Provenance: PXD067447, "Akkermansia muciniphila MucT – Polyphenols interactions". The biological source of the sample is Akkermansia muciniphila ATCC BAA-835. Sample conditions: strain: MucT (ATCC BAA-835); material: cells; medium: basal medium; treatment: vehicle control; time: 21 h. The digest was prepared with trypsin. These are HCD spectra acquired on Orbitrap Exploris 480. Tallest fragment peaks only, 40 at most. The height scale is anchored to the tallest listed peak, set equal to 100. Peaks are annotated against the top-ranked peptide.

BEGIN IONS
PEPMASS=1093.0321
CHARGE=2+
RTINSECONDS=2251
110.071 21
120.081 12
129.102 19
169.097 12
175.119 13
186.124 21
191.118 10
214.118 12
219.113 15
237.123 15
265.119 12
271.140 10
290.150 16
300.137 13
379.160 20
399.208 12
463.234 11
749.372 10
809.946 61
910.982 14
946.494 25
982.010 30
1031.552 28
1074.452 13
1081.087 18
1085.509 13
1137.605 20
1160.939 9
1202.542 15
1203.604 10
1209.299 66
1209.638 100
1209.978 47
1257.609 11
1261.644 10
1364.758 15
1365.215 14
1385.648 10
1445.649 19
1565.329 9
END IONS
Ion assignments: 129.102 y1-18, 463.234 y4
Hits:
- MTRTDSLEAGDVGYIIANMK	60%
Observed mass: 2184.050 Da